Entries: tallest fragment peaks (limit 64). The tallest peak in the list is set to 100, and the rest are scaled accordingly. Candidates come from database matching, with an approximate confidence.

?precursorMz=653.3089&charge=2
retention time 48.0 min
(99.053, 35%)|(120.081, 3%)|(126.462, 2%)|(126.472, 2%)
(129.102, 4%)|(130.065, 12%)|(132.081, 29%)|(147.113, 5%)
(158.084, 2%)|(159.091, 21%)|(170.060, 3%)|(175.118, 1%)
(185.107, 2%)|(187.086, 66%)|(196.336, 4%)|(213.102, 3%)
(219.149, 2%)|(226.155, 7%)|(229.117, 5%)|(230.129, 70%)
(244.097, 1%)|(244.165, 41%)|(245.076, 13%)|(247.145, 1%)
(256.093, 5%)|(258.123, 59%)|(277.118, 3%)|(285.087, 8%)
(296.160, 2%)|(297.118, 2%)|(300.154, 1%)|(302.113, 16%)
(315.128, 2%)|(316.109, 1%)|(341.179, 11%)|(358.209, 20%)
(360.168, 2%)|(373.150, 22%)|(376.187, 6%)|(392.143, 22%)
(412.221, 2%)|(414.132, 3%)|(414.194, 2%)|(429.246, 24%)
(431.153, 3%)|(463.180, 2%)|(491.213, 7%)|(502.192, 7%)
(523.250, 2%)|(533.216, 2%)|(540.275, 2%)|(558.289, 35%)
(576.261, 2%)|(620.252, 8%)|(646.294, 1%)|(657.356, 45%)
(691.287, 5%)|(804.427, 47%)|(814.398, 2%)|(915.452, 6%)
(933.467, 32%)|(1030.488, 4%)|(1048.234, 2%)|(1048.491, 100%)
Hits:
1. AWDEFVEANPK	almost certain, 99%
Molecular formula: C60H84N14O19; Calculated mass: 1304.6037 Da; Precursor error: -0.4 ppm; Explained intensity: 75%; Source protein: TAP42 protein (SMACR_00948, A0A8S8ZRS1); Position in protein: 462-472; Observed mass: 1304.603 Da
Explained peaks:
* 120.081 = imm F
* 129.102 = y1-H2O
* 147.113 = y1
* 159.091 = imm W
* 219.149 = int. FV-CO
* 226.155 = y2-H2O
* 229.117 = int. VE
* 230.129 = a2
* 244.165 = y2
* 245.076 = int. DE
* 247.145 = int. FV
* 258.123 = b2
* 277.118 = int. EF
* 297.118 = int. EAN-H2O
* 300.154 = int. VEA
* 302.113 = int. WD
* 315.128 = int. EAN
* 341.179 = y3-NH3
* 358.209 = y3
* 373.150 = b3
* 376.187 = int. EFV
* 392.143 = int. DEF
* 412.221 = y4-NH3
* 429.246 = y4
* 431.153 = int. WDE
* 491.213 = int. DEFV
* 502.192 = b4
* 540.275 = y5-H2O
* 558.289 = y5
* 657.356 = y6
* 804.427 = y7
* 915.452 = y8-H2O
* 933.467 = y8
* 1030.488 = y9-H2O
* 1048.491 = y9

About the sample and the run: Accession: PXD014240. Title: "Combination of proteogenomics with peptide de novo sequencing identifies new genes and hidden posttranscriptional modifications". The sample was prepared from Sordaria macrospora. Conditions of this sample: strain: R19027 (wild type); genotype: wild type; genome: PRJNA391581; material: mycelium; time: 7 days; medium: BMM liquid medium; method: trypsin digestion, pH 8. The peptides result from digestion with trypsin.